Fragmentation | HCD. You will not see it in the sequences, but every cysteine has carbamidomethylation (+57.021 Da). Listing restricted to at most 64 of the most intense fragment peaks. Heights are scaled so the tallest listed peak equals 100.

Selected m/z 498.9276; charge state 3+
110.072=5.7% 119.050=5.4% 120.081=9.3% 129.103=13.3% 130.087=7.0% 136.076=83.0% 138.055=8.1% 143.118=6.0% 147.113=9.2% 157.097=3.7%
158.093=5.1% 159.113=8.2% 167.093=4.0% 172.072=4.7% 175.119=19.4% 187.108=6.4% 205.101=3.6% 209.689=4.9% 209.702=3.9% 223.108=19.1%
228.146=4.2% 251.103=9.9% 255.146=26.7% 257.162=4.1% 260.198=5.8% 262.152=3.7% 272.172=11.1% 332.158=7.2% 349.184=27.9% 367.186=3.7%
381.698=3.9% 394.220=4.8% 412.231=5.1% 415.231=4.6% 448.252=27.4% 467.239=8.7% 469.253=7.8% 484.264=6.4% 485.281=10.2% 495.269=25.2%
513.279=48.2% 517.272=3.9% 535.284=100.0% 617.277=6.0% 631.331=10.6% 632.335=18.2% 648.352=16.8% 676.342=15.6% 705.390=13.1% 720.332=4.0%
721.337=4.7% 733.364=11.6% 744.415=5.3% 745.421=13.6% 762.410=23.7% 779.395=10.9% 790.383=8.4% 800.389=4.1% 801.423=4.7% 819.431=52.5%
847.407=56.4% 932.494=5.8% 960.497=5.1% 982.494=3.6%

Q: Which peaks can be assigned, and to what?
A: y1+ +R = 175.12, y2+ +S = 262.15, y3+ +S = 349.18, y4+ +V = 448.25, y5+ +S = 535.28, y7+ +GL = 705.39, y8+ +G = 762.41, y9+ +G = 819.43, y10+ +Y = 982.49, b2+ +RA = 228.15, b4+ +PS = 412.23, b5+ +T = 513.28, b6+ +Y = 676.34, b7+ +G = 733.36, b7++ = 367.19, b8+ +G = 790.38, b9+ +G = 847.41, b10+ +L = 960.50, y1-NH3+ = 158.09, y3-NH3+ = 332.16, y5-H2O+ = 517.27, y9-H2O+ = 801.42, b4-H2O+ = 394.22, b5-H2O+ = 495.27, a5+ = 485.28, a6+ = 648.35, a10+ = 932.49, internal SV-CO = 159.11, internal GGG = 172.07, internal SV = 187.11, imm. Y = 136.08

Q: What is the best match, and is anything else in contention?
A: RAPSTYGGGLSVSSR
Probability: 99%
Alternative assignments: none in contention

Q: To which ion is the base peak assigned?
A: The peak at m/z 535.284 is the ion y5+, which here means the last 5 residues (SVSSR), charge 1+.